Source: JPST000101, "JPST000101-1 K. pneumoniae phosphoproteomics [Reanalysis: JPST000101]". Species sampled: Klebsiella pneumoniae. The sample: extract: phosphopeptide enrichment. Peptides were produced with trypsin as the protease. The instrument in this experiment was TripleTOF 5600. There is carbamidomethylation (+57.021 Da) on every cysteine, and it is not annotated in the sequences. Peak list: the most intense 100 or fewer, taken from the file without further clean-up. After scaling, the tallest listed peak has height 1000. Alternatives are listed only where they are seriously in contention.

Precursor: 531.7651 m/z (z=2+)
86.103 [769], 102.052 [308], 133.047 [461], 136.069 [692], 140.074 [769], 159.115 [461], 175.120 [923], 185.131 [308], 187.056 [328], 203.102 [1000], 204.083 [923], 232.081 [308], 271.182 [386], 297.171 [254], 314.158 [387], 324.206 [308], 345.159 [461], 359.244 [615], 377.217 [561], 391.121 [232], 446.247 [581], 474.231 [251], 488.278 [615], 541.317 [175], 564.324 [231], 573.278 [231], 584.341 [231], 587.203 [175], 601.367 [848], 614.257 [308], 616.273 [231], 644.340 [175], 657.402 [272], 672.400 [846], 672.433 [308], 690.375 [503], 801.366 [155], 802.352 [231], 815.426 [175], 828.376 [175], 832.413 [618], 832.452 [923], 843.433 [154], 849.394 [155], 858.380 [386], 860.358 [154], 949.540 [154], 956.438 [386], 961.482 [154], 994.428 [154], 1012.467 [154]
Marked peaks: 175.120 -> y1, 203.102 -> a2, 271.182 -> y2-NH3, 345.159 -> int CAL, 359.244 -> y3, 391.121 -> b3, 488.278 -> y4, 584.341 -> y5-NH3, 601.367 -> y5, 672.400 -> y6, 832.452 -> y7, 961.482 -> y8
Suggested sequence: TECALEAIR
How sure: 0.99
Mods: only the fixed ones; Formula: C43H75N13O16S; Monoisotopic mass: 1061.5175 Da; Explained intensity: 35%; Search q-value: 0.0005; Stretches of unproven order: A7-I8